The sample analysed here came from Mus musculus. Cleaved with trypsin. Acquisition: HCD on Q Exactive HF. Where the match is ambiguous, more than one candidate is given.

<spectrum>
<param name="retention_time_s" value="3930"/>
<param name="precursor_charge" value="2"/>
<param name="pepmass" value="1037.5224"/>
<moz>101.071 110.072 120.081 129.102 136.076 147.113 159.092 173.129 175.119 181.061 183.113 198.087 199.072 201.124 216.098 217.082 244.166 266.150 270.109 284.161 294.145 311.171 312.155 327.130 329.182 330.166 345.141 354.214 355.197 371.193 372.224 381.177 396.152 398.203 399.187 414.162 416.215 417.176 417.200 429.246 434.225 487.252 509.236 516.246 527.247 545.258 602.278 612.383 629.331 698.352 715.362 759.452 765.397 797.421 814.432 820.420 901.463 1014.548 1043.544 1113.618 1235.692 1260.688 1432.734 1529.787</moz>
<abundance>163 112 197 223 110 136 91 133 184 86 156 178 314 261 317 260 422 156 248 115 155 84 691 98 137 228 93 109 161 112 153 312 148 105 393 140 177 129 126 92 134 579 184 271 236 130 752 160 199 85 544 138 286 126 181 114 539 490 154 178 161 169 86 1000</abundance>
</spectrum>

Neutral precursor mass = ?
(m/z − 1.00728) × 2 = 2073.030 Da.

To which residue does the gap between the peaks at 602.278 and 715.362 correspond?
With a residue mass of 113.084, leucine or isoleucine (L/I) matches the gap of 113.084.

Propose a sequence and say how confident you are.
{"ESLSQPGDFVLSVLN[Deamidated]DQPK": "high, 99%"}

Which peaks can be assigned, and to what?
y14 at 1529.79 | y5 at 602.28 | b3-18 at 312.16 | y4 at 487.25 | y6 at 715.36 | y8 at 901.46 | y9 at 1014.55 | y2 at 244.17 | b4-18 at 399.19 | internal SQ at 216.10 | b2-18 at 199.07 | y14^2 at 765.40 | internal PGDFV at 516.25 | internal SL at 201.12 | b2 at 217.08 | internal PGD at 270.11 | b5-18 at 527.25 | b3 at 330.17 | y1-18 at 129.10 | internal PGDFVL at 629.33 | immonium F at 120.08 | y7 at 814.43 | internal SQ-18 at 198.09 | y10 at 1113.62 | internal SLSQ at 416.22 | y11 at 1260.69 | immonium Q at 101.07 | y3-17 at 355.20 | internal SL-18 at 183.11 | y3 at 372.22 | internal LSQ at 329.18 | y1 at 147.11 | internal SL-28 at 173.13 | b5 at 545.26 | internal PGDF at 417.18 | b4 at 417.20 | y15-18^2 at 820.42 | y3-18 at 354.21 | y13 at 1432.73 | internal LSQ-18 at 311.17

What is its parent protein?
Tyrosine-protein phosphatase non-receptor type 6 (Ptpn6, P29351), residues 137 to 155.

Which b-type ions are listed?
b2, b3, b4 and b5.

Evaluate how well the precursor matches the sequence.
The calculated value is m/z 1037.5206, and the resulting error is +1.8 ppm.